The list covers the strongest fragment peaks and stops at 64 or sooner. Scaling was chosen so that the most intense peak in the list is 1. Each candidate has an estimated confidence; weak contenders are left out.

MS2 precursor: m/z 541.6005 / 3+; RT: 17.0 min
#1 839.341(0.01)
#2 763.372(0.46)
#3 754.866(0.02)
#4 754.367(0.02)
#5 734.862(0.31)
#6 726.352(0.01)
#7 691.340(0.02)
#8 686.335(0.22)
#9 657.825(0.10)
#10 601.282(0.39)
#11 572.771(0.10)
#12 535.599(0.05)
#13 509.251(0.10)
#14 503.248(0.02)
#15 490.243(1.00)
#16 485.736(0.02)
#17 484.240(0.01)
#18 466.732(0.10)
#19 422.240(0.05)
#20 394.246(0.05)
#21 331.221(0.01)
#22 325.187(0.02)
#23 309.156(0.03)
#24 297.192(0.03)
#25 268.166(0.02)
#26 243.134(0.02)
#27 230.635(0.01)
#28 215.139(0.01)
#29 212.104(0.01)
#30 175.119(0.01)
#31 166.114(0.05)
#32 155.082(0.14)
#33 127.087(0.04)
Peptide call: PGPGLGPDNQTEERR
Assignment confidence: near certain
PTMs: none
Precursor mass error: -0.7 ppm
Intensity explained: 97%
Cleavages seen: 10 of 14
Neutral mass: 1621.780 Da
Fragment assignments:
#1 839.341(0.01) "unknown"
#2 763.372(0.46) "y14^2"
#3 754.866(0.02) "y14-17^2"
#4 754.367(0.02) "y14-18^2"
#5 734.862(0.31) "y13^2"
#6 726.352(0.01) "y13-17^2"
#7 691.340(0.02) "b8"
#8 686.335(0.22) "y12^2"
#9 657.825(0.10) "y11^2"
#10 601.282(0.39) "y10^2"
#11 572.771(0.10) "y9^2"
#12 535.599(0.05) "precursor-18^3"
#13 509.251(0.10) "y14^3"
#14 503.248(0.02) "unknown"
#15 490.243(1.00) "y13^3"
#16 485.736(0.02) "unknown"
#17 484.240(0.01) "unknown"
#18 466.732(0.10) "y7^2"
#19 422.240(0.05) "b5"
#20 394.246(0.05) "a5"
#21 331.221(0.01) "y2"
#22 325.187(0.02) "internal GPGL"
#23 309.156(0.03) "b4"
#24 297.192(0.03) "unknown"
#25 268.166(0.02) "internal PGL"
#26 243.134(0.02) "unknown"
#27 230.635(0.01) "y3^2"
#28 215.139(0.01) "unknown"
#29 212.104(0.01) "internal GPG"
#30 175.119(0.01) "y1"
#31 166.114(0.05) "y2^2"
#32 155.082(0.14) "b2"
#33 127.087(0.04) "a2"

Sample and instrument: Sample conditions: run type: standard. Peptide fragmentation: HCD. The peptides are synthetic standards.